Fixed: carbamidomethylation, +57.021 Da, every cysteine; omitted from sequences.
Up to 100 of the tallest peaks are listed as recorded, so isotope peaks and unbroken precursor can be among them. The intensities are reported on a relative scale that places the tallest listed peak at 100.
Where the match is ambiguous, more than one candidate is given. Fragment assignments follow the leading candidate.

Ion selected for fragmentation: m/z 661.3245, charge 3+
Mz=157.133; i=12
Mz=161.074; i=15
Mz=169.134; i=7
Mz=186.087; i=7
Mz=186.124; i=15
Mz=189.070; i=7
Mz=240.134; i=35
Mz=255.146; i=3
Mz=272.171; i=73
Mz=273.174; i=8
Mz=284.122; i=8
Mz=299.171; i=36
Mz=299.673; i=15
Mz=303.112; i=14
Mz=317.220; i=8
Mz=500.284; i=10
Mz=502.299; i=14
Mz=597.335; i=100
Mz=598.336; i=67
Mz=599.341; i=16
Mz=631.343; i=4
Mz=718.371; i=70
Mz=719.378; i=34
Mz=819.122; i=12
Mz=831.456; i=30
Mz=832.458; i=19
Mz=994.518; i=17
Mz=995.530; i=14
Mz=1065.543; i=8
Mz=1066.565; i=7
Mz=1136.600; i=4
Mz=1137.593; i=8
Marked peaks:
- y3, 317.220
- y5, 502.299
- y6, 631.343
- y7, 718.371
- y8, 831.456
- y9, 994.518
- y10, 1065.543
- y11, 1136.600
- internal PEG, 284.122
- internal GVAA, 299.171
- y7 M+1, 719.378
- y8 M+1, 832.458
- y9 M+1, 995.530
What it could be:
* GM(+15.99)TASPEGVAAYLSENAGKL (confidence 0.90)
Chemical formula: C84H136N22O31S
Theoretical neutral mass: 1980.9463 Da
Precursor mass error: +2.7 ppm
Share of listed intensity explained: 38%
Bond coverage: 8 of 19
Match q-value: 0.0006
Precursor neutral mass: 1980.952 Da
Residues the ladder does not order: G1-V9, N16-A17, G18-L20

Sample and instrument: Organism: Pseudomonas putida KT2440. Conditions of this sample: strain: PaW85 (KT2440 isogenic); material: whole cells; genotype: rluA deletion; medium: M9 glucose + casamino acids; time: mid-log phase. Protein digestion was performed with trypsin. These spectra were measured on LTQ Orbitrap XL.